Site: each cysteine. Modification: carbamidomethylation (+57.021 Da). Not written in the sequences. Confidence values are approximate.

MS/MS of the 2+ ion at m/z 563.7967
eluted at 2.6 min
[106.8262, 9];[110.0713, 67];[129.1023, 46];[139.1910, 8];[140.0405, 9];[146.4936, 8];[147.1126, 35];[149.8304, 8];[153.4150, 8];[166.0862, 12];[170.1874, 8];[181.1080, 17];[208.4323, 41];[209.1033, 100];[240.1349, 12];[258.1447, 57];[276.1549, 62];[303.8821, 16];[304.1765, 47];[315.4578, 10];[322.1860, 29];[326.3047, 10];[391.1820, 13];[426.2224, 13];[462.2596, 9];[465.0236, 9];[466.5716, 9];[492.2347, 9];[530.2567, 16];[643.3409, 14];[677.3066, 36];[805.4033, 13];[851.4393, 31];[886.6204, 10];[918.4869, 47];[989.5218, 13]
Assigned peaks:
- 147.1126: y1 +K
- 276.1549: y2 +E
- 391.1820: y3 +N[Deamidated]
- 492.2347: y4 +T
- 677.3066: y7 +GAG
- 805.4033: y8 +K
- 918.4869: y9 +L
- 989.5218: y10 +A
- 209.1033: b2 +HA
- 322.1860: b3 +L
- 851.4393: b9
- 426.2224: b9^2+
- 129.1023: y1-H2O
- 258.1447: y2-H2O
- 304.1765: b3-H2O
- 181.1080: a2
- 110.0713: imm H
Ranking:
  HALKGAGTN[Deamidated]EK (confident, 99%)
Modifications: deamidation on N9; Elemental formula: C47H79N15O17; Calculated mass: 1125.5778 Da; Error: +0.9 ppm; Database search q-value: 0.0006; Precursor neutral mass: 1125.579 Da

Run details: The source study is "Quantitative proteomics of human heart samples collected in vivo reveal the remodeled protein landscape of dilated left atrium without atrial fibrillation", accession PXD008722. Sample source (organism): Homo sapiens. Experimental condition: material: right atrium biopsy; clinical group: mitral valve regurgitation; fraction: 6. enzyme=trypsin. Acquisition: HCD on Q Exactive.